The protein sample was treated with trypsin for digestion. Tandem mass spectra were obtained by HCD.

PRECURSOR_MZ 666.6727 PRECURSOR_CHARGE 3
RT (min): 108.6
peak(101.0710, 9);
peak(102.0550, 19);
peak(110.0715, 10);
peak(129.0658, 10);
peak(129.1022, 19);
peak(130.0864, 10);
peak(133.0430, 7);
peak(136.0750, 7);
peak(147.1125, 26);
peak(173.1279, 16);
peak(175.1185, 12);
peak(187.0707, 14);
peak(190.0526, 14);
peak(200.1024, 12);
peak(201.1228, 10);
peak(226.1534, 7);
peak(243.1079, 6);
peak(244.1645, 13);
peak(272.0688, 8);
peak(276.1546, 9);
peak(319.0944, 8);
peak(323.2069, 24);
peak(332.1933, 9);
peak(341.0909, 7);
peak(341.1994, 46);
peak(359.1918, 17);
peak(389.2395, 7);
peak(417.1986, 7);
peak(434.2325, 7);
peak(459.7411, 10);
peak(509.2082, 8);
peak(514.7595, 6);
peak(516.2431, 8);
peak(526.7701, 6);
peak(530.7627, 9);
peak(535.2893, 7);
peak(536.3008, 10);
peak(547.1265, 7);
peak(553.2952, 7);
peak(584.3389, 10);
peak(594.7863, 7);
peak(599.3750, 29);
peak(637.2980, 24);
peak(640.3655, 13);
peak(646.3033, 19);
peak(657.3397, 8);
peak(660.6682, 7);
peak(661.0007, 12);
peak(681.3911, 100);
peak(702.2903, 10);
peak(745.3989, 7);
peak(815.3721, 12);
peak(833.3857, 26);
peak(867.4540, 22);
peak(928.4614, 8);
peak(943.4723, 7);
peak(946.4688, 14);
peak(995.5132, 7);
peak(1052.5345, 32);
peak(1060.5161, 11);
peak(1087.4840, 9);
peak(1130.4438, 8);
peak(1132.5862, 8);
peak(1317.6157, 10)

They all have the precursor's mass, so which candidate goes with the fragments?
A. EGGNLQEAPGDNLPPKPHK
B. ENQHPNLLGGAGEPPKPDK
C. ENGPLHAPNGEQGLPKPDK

B, ENQHPNLLGGAGEPPKPDK. The b and y ion matches total 2 for A, 19 for B and 3 for C.

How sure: very high, 98%
What each peak is:
147.1125 y1
359.1918 y3
584.3389 y5
681.3911 y6
341.1994 y6++
867.4540 y8
434.2325 y8++
995.5132 y10
1052.5345 y11
526.7701 y11++
745.3989 y15++
509.2082 b4
833.3857 b7
417.1986 b7++
946.4688 b8
1060.5161 b10
530.7627 b10++
594.7863 b12++
1317.6157 b13
129.1022 y1-H2O
130.0864 y1-NH3
332.1933 y6-H2O++
702.2903 b6-H2O
815.3721 b7-H2O
928.4614 b8-H2O
102.0550 a1
660.6682 p-H2O+++
661.0007 p-NH3+++
129.0658 GA internal
187.0707 GE internal
226.1534 PK internal
243.1079 NQ internal
323.2069 PPK internal
535.2893 PPKPD internal
101.0710 Q immonium
110.0715 H immonium